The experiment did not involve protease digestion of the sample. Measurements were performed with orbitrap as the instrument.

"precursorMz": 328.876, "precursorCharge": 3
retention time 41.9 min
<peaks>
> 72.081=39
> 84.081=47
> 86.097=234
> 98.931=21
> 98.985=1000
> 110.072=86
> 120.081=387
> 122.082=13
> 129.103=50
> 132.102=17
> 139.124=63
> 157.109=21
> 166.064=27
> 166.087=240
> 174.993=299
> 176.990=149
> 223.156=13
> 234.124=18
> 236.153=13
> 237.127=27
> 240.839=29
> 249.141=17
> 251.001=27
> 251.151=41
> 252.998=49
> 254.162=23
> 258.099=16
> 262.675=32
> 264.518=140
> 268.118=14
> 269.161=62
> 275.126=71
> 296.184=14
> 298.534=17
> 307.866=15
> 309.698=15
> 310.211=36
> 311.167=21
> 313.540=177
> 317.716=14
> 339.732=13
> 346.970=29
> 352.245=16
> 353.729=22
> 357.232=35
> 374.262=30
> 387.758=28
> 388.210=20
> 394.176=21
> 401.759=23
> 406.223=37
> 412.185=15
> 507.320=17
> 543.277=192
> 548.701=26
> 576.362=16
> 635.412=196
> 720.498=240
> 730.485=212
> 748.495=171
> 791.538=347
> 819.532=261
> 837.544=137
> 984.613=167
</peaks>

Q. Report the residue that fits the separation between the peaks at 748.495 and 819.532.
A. Here the gap is 71.037, a match for alanine (A) with its residue mass of 71.037.

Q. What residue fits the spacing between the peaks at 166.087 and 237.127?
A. It works out to 71.040, which fits alanine (A) (residue mass 71.037).

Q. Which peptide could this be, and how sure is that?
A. RRPPKLAF
Conf.: secure
Other contenders: none in contention

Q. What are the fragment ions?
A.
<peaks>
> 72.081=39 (?)
> 84.081=47 (Imm-K-NH3)
> 86.097=234 (Imm-L/I)
> 98.931=21 (?)
> 98.985=1000 (?)
> 110.072=86 (?)
> 120.081=387 (Imm-F)
> 122.082=13 (?)
> 129.103=50 (?)
> 132.102=17 (?)
> 139.124=63 (?)
> 157.109=21 (b2++)
> 166.064=27 (?)
> 166.087=240 (y1)
> 174.993=299 (?)
> 176.990=149 (?)
> 223.156=13 (?)
> 234.124=18 (?)
> 236.153=13 (?)
> 237.127=27 (y2)
> 240.839=29 (?)
> 249.141=17 (?)
> 251.001=27 (?)
> 251.151=41 (?)
> 252.998=49 (?)
> 254.162=23 (b4++)
> 258.099=16 (?)
> 262.675=32 (?)
> 264.518=140 (?)
> 268.118=14 (?)
> 269.161=62 (?)
> 275.126=71 (?)
> 296.184=14 (b2-NH3)
> 298.534=17 (?)
> 307.866=15 (?)
> 309.698=15 (b5-NH3++)
> 310.211=36 (?)
> 311.167=21 (?)
> 313.540=177 (?)
> 317.716=14 (?)
> 339.732=13 (?)
> 346.970=29 (?)
> 352.245=16 (?)
> 353.729=22 (?)
> 357.232=35 (?)
> 374.262=30 (?)
> 387.758=28 (?)
> 388.210=20 (?)
> 394.176=21 (?)
> 401.759=23 (b7-NH3++)
> 406.223=37 (?)
> 412.185=15 (?)
> 507.320=17 (b4)
> 543.277=192 (?)
> 548.701=26 (?)
> 576.362=16 (?)
> 635.412=196 (b5)
> 720.498=240 (a6)
> 730.485=212 (b6-H2O)
> 748.495=171 (b6)
> 791.538=347 (a7)
> 819.532=261 (b7)
> 837.544=137 (?)
> 984.613=167 (prec)
</peaks>

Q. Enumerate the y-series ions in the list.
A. y1 and y2.